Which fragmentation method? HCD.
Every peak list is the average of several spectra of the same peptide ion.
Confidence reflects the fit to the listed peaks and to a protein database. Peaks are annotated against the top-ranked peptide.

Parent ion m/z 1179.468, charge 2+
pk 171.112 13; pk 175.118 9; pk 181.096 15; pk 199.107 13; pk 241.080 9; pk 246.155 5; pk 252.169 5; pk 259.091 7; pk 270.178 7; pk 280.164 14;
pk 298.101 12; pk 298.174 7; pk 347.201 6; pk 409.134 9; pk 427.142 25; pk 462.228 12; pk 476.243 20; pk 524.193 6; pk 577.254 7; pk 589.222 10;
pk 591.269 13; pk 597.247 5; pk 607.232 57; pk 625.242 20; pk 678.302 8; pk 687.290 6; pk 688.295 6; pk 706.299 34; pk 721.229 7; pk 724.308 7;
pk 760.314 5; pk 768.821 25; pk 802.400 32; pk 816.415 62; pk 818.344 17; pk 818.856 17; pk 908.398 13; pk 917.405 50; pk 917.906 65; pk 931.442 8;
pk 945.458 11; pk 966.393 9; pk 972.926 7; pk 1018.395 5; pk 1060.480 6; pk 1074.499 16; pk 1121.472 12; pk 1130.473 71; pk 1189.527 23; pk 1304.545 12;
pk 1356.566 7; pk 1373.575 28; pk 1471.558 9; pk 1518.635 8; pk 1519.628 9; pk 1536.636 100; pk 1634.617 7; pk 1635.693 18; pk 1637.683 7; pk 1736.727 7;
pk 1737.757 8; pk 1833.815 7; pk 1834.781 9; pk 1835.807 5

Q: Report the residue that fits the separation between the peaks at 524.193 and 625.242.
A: The gap is 101.049, which matches threonine (T), residue mass 101.048.

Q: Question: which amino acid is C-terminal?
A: Arginine (R).

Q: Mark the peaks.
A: y1 175.118 | y2 246.155 | y3 347.201 | y4 476.243 | y5 591.269 | y7 816.415 | y8 945.458 | y9 1074.499 | y10 1189.527 | y11 1304.545 | y12 1471.558 | y13 1634.617 | y16^2+ 966.393 | b3 298.101 | b4 427.142 | b5 524.193 | b6 625.242 | b7 724.308 | y12-H3PO4 1373.575 | y12-H3PO4^2+ 687.290 | y13-H3PO4 1536.636 | y13-H3PO4^2+ 768.821 | y14-H3PO4 1635.693 | y16-H3PO4 1833.815 | y16-H3PO4^2+ 917.405 | b4-H2O 409.134 | b6-H2O 607.232 | b7-H2O 706.299 | a6 597.247 | parent-H3PO4^2+ 1130.473 | int(PT-CO) 171.112 | int(PT-H2O) 181.096 | int(PT) 199.107 | int(EE-H2O) 241.080 | int(EE) 259.091 | int(PTV-H2O) 280.164 | int(PTV) 298.174 | y16-H3PO4^2+ isotope 917.906

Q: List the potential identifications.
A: E[Glu->pyro-Glu]GEEPTVYS[Phospho]DDEEPKDETAR
Posterior probability: 0.99

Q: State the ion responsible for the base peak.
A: The peak at m/z 1536.636 belongs to y13-H3PO4, i.e. the last 13 residues (YSDDEEPKDETAR), charge 1+ after loss of phosphoric acid.

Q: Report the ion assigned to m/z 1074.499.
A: The m/z 1074.499 peak is y9, meaning the last 9 residues (EEPKDETAR), charge 1+.

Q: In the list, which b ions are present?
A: b3, b4, b5, b6 and b7.